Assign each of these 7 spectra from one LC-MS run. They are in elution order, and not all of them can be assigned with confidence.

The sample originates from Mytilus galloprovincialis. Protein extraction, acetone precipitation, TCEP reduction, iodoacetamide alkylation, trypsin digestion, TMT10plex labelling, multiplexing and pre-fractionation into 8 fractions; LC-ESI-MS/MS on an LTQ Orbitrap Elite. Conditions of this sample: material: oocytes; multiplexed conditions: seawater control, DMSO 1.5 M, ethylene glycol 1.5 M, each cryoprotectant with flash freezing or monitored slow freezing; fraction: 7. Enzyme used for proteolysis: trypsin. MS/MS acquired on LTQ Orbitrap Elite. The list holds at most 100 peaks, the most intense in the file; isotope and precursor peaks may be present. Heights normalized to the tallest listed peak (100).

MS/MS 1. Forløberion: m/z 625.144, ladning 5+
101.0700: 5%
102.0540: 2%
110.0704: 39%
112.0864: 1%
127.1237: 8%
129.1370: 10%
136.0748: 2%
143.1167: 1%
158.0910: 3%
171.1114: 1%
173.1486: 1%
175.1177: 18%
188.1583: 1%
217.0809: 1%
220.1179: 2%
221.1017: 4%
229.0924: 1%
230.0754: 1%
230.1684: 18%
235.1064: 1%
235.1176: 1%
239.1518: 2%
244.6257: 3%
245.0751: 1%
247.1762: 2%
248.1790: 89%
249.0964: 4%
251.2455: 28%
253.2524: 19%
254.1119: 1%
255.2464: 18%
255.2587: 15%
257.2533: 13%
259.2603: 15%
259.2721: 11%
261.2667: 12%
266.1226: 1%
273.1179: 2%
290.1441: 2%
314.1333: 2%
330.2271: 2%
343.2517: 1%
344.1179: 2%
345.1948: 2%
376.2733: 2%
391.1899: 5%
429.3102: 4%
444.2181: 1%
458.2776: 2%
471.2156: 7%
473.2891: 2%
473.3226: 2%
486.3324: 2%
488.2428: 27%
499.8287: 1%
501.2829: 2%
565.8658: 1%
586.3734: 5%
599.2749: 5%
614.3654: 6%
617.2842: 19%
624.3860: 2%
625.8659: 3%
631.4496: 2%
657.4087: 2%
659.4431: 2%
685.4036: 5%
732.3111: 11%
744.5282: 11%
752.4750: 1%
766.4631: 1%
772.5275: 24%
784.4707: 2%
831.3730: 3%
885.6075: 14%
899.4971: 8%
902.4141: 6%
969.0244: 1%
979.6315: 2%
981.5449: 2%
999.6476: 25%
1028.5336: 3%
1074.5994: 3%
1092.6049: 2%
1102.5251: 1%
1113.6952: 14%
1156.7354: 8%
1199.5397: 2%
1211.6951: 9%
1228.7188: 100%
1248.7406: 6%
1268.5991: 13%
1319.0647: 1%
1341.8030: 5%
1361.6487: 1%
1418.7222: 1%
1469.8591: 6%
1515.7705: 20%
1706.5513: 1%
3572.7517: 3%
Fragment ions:
Imm-Q	101.0700
Imm-E	102.0540
Imm-H	110.0704
Imm-R-17	112.0864
reporter	127.1237
reporter	129.1370
y1-17	158.0910
y1	175.1177
cleaved tag	230.1684
y4(2+)	244.6257
y2-17	273.1179
y2	290.1441
internal PTD	314.1333
internal NND	344.1179
y3	391.1899
y4-17	471.2156
y4	488.2428
y5-18	599.2749
y5	617.2842
y6	732.3111
y7	831.3730
y8	902.4141
y10	1102.5251
y12-18	1268.5991
Proposed peptide: [+229.1629]-VK[+229.1629]SLLINNDIQHPSSIAVDEPTDR with an M+2 precursor (prob. 0.70); else [+229.1629]-VK[+229.1629]SLLIN[+0.9840]NDIQHPSSIAVDEPTDR with an M+1 precursor (prob. 0.05); else [+229.1629]-VK[+229.1629]SLLINN[+0.9840]DIQHPSSIAVDEPTDR with an M+1 precursor (prob. 0.05)
A deamidated peptide is hard to tell from a heavier isotope of the unmodified one.

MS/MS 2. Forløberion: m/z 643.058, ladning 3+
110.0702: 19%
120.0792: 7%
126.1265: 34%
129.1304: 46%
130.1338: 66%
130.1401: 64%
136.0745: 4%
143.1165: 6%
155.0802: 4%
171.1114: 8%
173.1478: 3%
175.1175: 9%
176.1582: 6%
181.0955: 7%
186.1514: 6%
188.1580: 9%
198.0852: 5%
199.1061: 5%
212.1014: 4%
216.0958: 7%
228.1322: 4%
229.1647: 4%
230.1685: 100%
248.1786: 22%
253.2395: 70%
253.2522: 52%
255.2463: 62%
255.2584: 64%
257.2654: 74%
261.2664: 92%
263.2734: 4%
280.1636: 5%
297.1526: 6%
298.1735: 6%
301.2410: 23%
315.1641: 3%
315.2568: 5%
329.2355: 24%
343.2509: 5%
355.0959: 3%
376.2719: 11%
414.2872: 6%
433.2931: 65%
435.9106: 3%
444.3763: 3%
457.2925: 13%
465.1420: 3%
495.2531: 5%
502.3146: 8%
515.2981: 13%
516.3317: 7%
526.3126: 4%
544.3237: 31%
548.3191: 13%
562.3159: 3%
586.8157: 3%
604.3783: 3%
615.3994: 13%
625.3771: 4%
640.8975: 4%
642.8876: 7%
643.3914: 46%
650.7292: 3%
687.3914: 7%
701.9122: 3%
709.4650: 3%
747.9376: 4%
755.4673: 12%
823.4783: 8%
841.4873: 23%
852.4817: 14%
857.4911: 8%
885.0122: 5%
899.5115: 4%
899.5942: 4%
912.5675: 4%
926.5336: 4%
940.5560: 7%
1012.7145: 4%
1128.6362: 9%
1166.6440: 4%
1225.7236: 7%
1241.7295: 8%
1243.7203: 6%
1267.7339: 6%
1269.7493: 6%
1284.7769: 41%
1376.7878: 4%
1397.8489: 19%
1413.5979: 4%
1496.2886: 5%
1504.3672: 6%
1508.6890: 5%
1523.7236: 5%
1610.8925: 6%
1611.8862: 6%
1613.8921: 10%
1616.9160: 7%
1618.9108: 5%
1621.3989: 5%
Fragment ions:
reporter	126.1265
reporter	129.1304
reporter	130.1338
reporter	130.1401
cleaved tag	230.1685
internal VPT-18	280.1636
internal QSV-18	297.1526
internal VPT	298.1735
a1	301.2410
internal QSV	315.1641
b1	329.2355
y1	376.2719
y2	433.2931
b2	457.2925
a3	516.3317
b3-18	526.3126
b3	544.3237
y3	548.3191
b4-18	625.3771
y4-17	687.3914
b12(2+)	747.9376
b6-18	823.4783
b6	841.4873
y6-17	857.4911
a7	912.5675
b7	940.5560
y10-17	1267.7339
y10	1284.7769
Proposed peptide: [+229.1629]-VQSVPTVLGIRN[+0.9840]GK[+229.1629] (prob. 0.99)
Formula: C80[13C]8H153N21[15N]2O24

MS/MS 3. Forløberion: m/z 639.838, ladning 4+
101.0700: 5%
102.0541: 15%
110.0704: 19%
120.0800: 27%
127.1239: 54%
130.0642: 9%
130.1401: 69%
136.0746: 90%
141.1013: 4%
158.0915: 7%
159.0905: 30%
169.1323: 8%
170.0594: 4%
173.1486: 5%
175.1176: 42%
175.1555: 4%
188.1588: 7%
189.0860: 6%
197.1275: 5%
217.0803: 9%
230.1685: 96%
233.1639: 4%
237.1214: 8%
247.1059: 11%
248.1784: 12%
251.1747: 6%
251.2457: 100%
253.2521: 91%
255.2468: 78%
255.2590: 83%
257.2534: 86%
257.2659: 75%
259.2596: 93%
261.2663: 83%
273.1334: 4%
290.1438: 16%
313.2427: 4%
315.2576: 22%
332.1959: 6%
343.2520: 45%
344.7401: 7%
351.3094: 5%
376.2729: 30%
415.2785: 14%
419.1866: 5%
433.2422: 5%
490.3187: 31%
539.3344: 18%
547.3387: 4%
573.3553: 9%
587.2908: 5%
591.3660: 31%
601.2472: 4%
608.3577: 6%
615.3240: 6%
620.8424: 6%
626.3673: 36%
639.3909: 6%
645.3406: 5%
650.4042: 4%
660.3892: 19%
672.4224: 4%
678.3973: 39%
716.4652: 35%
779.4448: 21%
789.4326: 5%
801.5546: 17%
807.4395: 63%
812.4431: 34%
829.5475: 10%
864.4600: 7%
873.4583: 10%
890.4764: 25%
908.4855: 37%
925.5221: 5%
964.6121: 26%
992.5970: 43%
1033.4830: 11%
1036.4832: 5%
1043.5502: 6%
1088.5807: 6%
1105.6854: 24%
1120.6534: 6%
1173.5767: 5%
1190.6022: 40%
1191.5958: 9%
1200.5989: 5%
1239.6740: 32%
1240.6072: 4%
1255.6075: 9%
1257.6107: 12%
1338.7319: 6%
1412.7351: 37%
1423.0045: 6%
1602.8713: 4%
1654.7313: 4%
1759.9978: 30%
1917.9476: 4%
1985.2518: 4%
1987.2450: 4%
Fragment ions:
Imm-E	102.0541
reporter	127.1239
reporter	130.1401
Imm-Y	136.0746
y1-17	158.0915
Imm-W	159.0905
y1	175.1176
cleaved tag	230.1685
y2	290.1438
a1	315.2576
b1	343.2520
y3	419.1866
y7-17(2+)	587.2908
y8(2+)	645.3406
y5-17	873.4583
y5	890.4764
y7-17	1173.5767
y7	1190.6022
y7+i	1191.5958
Proposed peptide: [+229.1629]-LLSSETYMLVNWNK[+229.1629]Q[+0.9840]DR (prob. 0.75)

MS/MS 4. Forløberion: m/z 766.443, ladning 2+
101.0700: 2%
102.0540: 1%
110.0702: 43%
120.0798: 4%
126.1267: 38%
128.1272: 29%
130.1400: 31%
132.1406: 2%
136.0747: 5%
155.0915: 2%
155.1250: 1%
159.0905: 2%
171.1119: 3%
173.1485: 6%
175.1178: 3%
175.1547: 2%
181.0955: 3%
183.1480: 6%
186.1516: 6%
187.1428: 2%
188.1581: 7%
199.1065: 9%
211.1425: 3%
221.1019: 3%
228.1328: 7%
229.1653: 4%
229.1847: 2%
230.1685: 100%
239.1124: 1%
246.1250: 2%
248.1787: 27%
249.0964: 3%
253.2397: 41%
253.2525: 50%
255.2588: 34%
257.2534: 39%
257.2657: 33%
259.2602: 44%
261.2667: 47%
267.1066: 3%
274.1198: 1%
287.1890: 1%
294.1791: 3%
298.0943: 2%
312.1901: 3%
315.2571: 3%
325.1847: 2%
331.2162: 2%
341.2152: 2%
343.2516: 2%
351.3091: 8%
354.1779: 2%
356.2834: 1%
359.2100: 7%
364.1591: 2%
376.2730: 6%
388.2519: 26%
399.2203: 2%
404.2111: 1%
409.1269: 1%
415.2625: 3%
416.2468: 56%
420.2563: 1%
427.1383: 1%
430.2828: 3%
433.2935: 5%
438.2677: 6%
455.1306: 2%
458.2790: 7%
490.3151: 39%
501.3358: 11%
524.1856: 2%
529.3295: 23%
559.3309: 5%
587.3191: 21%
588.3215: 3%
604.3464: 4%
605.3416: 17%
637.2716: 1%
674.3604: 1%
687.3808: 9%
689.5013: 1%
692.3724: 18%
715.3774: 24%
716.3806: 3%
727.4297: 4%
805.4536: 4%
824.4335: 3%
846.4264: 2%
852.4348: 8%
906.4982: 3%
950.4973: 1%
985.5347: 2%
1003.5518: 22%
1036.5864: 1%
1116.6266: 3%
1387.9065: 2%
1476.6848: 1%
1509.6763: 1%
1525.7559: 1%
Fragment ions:
reporter	126.1267
reporter	128.1272
reporter	130.1400
Imm-W	159.0905
cleaved tag	230.1685
internal LPT-18	294.1791
internal LPT	312.1901
y1	376.2730
a1	388.2519
internal PTIS	399.2203
b1	416.2468
y2	433.2935
y3	490.3151
a2	501.3358
b2	529.3295
y4	605.3416
y5-18	674.3604
y5	692.3724
b4	727.4297
y6	805.4536
y7	906.4982
y8-18	985.5347
y8	1003.5518
Proposed peptide: [+229.1629]-WLPTISN[+0.9840]GGK[+229.1629] (prob. 0.99)
Formula: C65[13C]8H116N14[15N]2O19

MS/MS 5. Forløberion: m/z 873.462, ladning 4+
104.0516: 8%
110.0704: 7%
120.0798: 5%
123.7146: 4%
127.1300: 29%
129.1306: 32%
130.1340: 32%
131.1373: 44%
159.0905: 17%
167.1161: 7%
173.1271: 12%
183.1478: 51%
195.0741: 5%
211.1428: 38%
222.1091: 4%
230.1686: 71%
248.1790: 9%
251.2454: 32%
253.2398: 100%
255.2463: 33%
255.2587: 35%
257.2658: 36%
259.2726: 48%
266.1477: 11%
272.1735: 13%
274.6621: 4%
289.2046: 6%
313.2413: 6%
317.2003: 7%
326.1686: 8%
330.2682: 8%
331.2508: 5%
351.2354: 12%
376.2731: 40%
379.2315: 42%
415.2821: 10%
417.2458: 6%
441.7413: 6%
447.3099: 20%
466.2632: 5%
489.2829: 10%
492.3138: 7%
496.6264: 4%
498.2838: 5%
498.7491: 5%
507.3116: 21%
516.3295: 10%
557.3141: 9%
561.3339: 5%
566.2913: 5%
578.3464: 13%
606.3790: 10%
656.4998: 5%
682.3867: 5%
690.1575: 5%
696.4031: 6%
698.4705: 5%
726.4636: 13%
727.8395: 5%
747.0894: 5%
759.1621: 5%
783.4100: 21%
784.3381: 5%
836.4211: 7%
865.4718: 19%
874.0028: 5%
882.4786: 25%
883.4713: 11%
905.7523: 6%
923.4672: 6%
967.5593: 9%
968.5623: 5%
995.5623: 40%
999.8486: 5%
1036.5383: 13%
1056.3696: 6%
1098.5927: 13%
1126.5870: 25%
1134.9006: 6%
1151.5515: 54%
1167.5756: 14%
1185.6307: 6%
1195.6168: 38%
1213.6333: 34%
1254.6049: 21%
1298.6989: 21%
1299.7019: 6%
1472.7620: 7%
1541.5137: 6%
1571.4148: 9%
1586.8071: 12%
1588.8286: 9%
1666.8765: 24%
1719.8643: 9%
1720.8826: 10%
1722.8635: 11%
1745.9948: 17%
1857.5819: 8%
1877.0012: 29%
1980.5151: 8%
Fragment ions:
Imm-M	104.0516
reporter	127.1300
reporter	129.1306
reporter	130.1340
reporter	131.1373
Imm-W	159.0905
cleaved tag	230.1686
a2	272.1735
internal PEV	326.1686
y1	376.2731
b7(2+)	441.7413
y2	447.3099
b8-18(2+)	489.2829
b8(2+)	498.2838
internal TGK[+229.1629]	516.3295
b4	557.3141
y3	578.3464
internal PITGK[+229.1629]	726.4636
b6	783.4100
b7	882.4786
y6	923.4672
a8	967.5593
a8+i	968.5623
b8	995.5623
b9	1126.5870
y8	1151.5515
a10	1185.6307
b10-18	1195.6168
b10	1213.6333
y11	1666.8765
y13	1877.0012
Proposed peptide: WLTRPEVLMSISSNPITGK[+229.1629]PMSEEMAK[+229.1629] (prob. 0.99)
Formula: C148[13C]8H258N36[15N]2O45S3

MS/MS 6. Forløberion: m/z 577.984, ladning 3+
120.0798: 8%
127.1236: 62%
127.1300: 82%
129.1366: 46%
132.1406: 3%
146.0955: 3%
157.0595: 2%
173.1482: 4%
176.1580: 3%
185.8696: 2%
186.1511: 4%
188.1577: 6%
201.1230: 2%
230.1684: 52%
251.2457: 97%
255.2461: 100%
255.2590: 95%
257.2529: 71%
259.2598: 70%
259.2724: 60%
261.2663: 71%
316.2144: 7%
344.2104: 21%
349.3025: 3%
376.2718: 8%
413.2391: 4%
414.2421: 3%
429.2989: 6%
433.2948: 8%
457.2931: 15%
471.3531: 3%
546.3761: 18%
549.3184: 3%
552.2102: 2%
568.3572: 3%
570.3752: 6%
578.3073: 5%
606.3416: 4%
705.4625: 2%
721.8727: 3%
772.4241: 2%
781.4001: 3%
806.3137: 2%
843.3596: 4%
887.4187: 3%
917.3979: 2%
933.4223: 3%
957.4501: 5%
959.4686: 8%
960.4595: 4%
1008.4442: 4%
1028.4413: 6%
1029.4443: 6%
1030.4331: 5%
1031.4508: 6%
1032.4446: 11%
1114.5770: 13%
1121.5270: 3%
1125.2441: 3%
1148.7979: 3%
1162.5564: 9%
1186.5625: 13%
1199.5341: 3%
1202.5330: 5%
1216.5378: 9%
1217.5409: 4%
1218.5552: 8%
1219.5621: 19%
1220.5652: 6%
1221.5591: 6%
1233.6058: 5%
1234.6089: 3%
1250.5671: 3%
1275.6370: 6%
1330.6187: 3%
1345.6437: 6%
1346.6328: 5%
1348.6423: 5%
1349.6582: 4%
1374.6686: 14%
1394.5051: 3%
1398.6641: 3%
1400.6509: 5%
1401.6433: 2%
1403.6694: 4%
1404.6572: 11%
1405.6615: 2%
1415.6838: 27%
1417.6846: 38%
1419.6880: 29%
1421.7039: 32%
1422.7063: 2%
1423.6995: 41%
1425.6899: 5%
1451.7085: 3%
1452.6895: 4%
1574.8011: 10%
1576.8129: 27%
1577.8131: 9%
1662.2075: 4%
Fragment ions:
Imm-F	120.0798
reporter	127.1236
reporter	127.1300
reporter	129.1366
cleaved tag	230.1684
a1	316.2144
b1	344.2104
y1	376.2718
a2	429.2989
y2	433.2948
b2	457.2931
y3	546.3761
b3	570.3752
y8	1162.5564
b8	1186.5625
y9	1275.6370
Proposed peptide: [+229.1629]-NILMSFNDIGK[+229.1629] and a sodium ion in place of a proton (+21.982 Da), position not fixed by the fragments (prob. 0.40)

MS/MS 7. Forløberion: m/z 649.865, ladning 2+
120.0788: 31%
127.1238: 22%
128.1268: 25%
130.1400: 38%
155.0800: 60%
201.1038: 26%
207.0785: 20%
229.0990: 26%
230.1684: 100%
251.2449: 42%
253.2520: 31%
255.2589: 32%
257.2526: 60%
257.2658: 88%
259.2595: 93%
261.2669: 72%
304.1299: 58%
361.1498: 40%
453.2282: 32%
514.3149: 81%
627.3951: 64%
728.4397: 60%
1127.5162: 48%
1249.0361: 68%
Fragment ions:
reporter	127.1238
reporter	128.1268
reporter	130.1400
y2	207.0785
cleaved tag	230.1684
y3	304.1299
y4	361.1498
b3	514.3149
b4	627.3951
b5	728.4397
Proposed peptide: [+229.1629]-NLGITLPGPMG (prob. 0.98)
Formula: C55[13C]4H100N13[15N]O16S